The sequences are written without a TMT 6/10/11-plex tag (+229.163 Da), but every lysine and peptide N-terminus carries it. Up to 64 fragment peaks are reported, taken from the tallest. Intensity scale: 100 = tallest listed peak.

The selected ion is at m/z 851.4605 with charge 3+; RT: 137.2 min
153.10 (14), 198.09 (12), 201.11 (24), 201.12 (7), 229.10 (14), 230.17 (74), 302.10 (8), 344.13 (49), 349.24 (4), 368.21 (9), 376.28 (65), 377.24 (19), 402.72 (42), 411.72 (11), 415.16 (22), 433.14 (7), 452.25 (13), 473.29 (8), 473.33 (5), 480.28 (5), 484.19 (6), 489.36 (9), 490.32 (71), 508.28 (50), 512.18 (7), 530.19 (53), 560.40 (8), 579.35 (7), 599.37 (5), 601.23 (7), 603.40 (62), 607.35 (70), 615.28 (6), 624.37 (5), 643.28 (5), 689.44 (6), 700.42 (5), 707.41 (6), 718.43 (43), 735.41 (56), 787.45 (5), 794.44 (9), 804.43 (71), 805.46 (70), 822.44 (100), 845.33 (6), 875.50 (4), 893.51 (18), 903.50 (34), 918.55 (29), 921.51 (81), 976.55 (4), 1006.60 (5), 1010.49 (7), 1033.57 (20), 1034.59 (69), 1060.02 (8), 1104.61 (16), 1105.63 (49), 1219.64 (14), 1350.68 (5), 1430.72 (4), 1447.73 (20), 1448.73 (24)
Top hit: FMVQSVLAPMDADLSDLNK
Est. probability: 90%
Modifications: only the fixed ones
Chemical formula: C107[13C]8H188N24[15N]2O34S2
Theoretical neutral mass: 2551.3432 Da
Mass error: +6.5 ppm
Explained intensity: 87%
Measured neutral mass: 2551.360 Da
Order not fixed by the main ion series: none
Assigned peaks: 201.11 is internal PM-CO, 201.12 is internal LS, 229.10 is internal PM, 230.17 is intact tag, 302.10 is internal DAD, 344.13 is internal PMD, 349.24 is a1, 376.28 is y1, 377.24 is b1, 415.16 is internal APMD, 433.14 is internal MDAD, 473.29 is y2-NH3, 480.28 is a2, 490.32 is y2, 508.28 is b2, 530.19 is internal PMDAD, 579.35 is a3, 603.40 is y3, 607.35 is b3, 643.28 is internal PMDADL, 700.42 is y4-H2O, 707.41 is a4, 718.43 is y4, 735.41 is b4, 787.45 is y5-H2O, 794.44 is a5, 804.43 is b5-H2O, 805.46 is y5, 822.44 is b5, 893.51 is a6, 903.50 is b6-H2O, 918.55 is y6, 921.51 is b6, 1006.60 is a7, 1033.57 is y7, 1034.59 is b7, 1104.61 is y8, 1105.63 is b8, 1219.64 is y9, 1350.68 is y10, 1447.73 is y11, 1448.73 is y11 M+1

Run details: Source species: Drosophila melanogaster. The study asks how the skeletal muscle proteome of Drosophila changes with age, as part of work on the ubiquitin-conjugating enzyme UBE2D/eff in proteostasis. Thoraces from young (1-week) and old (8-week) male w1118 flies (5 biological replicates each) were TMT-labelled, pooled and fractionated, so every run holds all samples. Conditions of this sample: run type: fraction series; strain: w1118; material: thorax (skeletal muscle), male; mixed conditions: age 1 week and 8 weeks; fraction: 11. Digested with trypsin. The instrument in this experiment was Orbitrap Fusion; ions were fragmented by HCD.